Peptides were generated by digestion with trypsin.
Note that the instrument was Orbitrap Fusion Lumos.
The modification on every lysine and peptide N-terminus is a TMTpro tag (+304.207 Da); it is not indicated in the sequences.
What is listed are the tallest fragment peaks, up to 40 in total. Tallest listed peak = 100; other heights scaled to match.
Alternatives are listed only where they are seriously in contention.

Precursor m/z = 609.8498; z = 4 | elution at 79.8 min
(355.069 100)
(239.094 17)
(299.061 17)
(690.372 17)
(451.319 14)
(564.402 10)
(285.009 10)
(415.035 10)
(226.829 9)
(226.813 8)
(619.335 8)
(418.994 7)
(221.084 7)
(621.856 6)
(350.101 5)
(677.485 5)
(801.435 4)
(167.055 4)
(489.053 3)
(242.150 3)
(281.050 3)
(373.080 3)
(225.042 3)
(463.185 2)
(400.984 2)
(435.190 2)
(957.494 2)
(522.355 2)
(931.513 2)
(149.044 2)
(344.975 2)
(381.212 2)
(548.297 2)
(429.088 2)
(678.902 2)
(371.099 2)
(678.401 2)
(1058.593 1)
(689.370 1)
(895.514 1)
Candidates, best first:
* RNLPIETNIMDLEAAK	very likely, 90%
Modifications: only the fixed ones; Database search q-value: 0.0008; Neutral mass: 2435.370 Da; Order taken from the database: R1-N2, L3-N8, M10-D11, L12-A14
Annotation:
451.32: y1
522.36: y2
931.51: y14 2+
621.86: b8 2+
678.40: b9 2+
801.44: b11 2+
678.90: b9 2+ iso1